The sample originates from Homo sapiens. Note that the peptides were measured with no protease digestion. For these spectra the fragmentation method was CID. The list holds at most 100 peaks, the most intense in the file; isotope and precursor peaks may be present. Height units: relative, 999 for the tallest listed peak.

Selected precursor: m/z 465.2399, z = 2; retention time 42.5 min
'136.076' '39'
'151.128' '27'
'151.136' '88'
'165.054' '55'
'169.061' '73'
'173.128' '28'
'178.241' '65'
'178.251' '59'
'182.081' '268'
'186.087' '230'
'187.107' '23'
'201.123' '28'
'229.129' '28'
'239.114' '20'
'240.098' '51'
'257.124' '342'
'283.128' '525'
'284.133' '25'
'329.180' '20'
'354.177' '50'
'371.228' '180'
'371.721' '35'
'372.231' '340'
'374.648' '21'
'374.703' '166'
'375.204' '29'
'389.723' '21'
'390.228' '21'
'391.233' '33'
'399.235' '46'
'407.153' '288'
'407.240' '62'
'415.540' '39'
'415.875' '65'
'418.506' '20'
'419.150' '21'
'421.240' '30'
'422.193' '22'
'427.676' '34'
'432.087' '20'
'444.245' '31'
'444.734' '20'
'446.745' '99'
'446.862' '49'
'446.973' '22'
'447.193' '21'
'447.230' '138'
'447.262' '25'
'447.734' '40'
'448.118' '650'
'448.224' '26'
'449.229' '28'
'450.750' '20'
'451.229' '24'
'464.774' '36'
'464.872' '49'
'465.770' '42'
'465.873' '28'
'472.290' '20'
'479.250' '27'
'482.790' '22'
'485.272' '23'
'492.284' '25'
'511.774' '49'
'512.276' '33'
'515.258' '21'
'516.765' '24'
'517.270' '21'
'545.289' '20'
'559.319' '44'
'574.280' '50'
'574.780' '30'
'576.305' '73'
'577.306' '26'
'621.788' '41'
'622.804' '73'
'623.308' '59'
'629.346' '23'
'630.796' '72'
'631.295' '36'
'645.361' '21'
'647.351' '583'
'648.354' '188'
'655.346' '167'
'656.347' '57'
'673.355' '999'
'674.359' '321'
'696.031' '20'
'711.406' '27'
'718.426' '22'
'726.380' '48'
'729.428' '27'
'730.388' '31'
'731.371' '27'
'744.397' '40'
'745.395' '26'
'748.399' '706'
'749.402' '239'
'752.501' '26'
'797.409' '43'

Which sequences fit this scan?
NAAPPPVTY
Estimated probability: 0.99

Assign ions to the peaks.
182.081: y1+
283.128: y2+
479.250: y4+
576.305: y5+
673.355: y6+
744.397: y7+
186.087: b2+
257.124: b3+
354.177: b4+
451.229: b5+
647.351: b7+
748.399: b8+
655.346: y6-H2O+
726.380: y7-H2O+
169.061: b2-NH3+
239.114: b3-H2O+
240.098: b3-NH3+
629.346: b7-H2O+
730.388: b8-H2O+
731.371: b8-NH3+
229.129: a3+
173.128: internal-VT-CO
201.123: internal-VT
391.233: internal-PPPV
492.284: internal-PPPVT
136.076: Y immonium
284.133: y2+ 13C
577.306: y5+ 13C
648.354: b7+ 13C
656.347: y6-H2O+ 13C
674.359: y6+ 13C
745.395: y7+ 13C
749.402: b8+ 13C

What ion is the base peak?
That peak, m/z 673.355, is y6+: the last 6 residues (PPPVTY), charge 1+.

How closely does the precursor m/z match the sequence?
Referenced to the computed m/z of 465.2400, the error is -0.2 ppm.

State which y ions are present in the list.
y1, y2, y4, y5, y6 and y7.

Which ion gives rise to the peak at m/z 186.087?
The ion b2+ accounts for m/z 186.087: the first 2 residues (NA), charge 1+.